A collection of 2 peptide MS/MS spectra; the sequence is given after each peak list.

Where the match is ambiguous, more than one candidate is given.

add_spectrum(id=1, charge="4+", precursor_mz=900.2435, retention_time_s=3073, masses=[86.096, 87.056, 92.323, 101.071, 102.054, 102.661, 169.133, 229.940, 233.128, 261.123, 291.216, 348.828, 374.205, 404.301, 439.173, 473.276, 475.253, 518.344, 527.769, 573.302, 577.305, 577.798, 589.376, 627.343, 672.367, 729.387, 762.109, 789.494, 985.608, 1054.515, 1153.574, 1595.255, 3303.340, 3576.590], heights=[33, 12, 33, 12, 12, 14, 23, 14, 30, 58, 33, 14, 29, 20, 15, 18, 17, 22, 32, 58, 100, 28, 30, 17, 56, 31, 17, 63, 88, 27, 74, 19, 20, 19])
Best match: [iTRAQ4plex]-GIEEVGPNNVPYIVATITSNSAGGQPVSLANLK[iTRAQ4plex] (prob. 0.90)
Chemical formula: C153[13C]6H261N41[15N]2O51 | Share of listed intensity explained: 65% | Bond coverage: 11 of 32
What each peak is:
  86.096 Imm-L/I
  87.056 Imm-N
  101.071 Imm-Q
  102.054 Imm-E
  233.128 int(PY-CO)
  261.123 int(PY)
  291.216 y1
  374.205 int(PYI)
  404.301 y2
  473.276 int(VPYI)
  518.344 y3
  573.302 b4
  589.376 y4
  672.367 b5
  729.387 b6
  789.494 y6
  985.608 y8
  1054.515 b9
  1153.574 b10

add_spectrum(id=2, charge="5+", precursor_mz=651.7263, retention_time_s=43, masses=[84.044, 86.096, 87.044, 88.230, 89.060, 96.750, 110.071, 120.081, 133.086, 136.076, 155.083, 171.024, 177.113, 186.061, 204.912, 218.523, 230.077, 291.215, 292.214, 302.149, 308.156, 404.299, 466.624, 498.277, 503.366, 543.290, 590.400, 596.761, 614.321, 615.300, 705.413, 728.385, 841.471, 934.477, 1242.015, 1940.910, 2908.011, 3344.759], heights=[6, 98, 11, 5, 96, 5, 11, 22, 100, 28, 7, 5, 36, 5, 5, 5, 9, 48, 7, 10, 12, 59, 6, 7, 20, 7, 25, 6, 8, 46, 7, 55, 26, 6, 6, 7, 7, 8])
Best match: [iTRAQ4plex]-HFADLLPGFLQAVNDSC[Carbamidomethyl]YQNDDSVLK[iTRAQ4plex] (prob. 0.90)
Chemical formula: C139[13C]6H220N36[15N]2O45S | Share of listed intensity explained: 59% | Bond coverage: 8 of 25
What each peak is:
  84.044 Imm-Q-NH3
  86.096 Imm-L/I
  110.071 Imm-H
  120.081 Imm-F
  136.076 Imm-Y
  155.083 int(PG)
  230.077 int(ND)
  291.215 y1
  302.149 int(PGF)
  308.156 b4^2+
  404.299 y2
  498.277 b8^2+
  503.366 y3
  543.290 int(PGFLQ)
  590.400 y4
  615.300 b4
  728.385 b5
  841.471 b6

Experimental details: Sample conditions: organism: Helicobacter pylori. Digestion protease: trypsin.